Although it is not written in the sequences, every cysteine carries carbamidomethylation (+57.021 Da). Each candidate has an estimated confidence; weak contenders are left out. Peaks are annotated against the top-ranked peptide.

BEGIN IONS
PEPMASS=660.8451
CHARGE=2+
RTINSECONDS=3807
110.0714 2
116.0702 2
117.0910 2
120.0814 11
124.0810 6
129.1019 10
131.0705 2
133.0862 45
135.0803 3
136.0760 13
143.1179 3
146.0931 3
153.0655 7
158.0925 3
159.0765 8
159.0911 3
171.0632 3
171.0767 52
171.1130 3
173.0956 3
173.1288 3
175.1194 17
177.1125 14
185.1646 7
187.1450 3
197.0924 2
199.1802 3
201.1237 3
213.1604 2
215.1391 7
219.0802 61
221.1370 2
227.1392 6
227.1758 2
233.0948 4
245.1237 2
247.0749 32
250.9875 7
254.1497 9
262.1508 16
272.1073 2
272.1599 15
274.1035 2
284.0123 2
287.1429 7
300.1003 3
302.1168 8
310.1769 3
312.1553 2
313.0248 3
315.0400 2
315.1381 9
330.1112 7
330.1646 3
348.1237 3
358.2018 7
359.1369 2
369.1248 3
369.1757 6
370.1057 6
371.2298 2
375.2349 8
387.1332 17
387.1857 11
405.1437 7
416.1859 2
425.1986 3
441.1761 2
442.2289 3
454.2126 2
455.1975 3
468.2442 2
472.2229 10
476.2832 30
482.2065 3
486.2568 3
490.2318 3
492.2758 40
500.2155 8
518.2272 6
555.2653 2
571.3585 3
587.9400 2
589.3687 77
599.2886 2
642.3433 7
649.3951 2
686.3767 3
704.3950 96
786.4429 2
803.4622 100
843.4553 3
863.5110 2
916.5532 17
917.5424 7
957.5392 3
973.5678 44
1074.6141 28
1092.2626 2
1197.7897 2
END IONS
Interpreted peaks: [(175.1194, "y(1) +R"), (262.1508, "y(2) +S"), (375.2349, "y(3) +L"), (476.2832, "y(4) +T"), (589.3687, "y(5) +L"), (704.3950, "y(6) +D"), (803.4622, "y(7) +V"), (916.5532, "y(8) +L"), (973.5678, "y(9) +G"), (1074.6141, "y(10) +T"), (247.0749, "b(2) +N[+0.9840]M"), (348.1237, "b(3) +T"), (405.1437, "b(4) +G"), (518.2272, "b(5) +L"), (158.0925, "y(1)-NH3"), (245.1237, "y(2)-NH3"), (571.3585, "y(5)-H2O"), (686.3767, "y(6)-H2O"), (786.4429, "y(7)-NH3"), (330.1112, "b(3)-H2O"), (387.1332, "b(4)-H2O"), (500.2155, "b(5)-H2O"), (599.2886, "b(6)-H2O"), (219.0802, "a(2)"), (490.2318, "a(5)"), (143.1179, "internal GL-CO"), (159.0765, "internal TG"), (171.1130, "internal GL"), (173.1288, "internal LS-CO"), (185.1646, "internal LV-CO"), (187.1450, "internal LT-CO"), (201.1237, "internal LS"), (213.1604, "internal LV"), (215.1391, "internal LT"), (233.0948, "internal MT"), (254.1497, "internal TGL-H2O"), (272.1599, "internal TGL"), (312.1553, "internal DLT-H2O"), (330.1646, "internal DLT"), (371.2298, "internal TGLV")]
Interpretation: N[+0.9840]MTGLVDLTLSR
Confidence in the match: confident
Chemical formula: C55H97N15O20S; Theoretical neutral mass: 1319.6755 Da; Error: +0.1 ppm; Intensity explained: 64%; Observed mass: 1319.676 Da; Order not fixed by the main ion series: N1-M2

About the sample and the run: Biological source: Homo sapiens. The fragmentation method was HCD.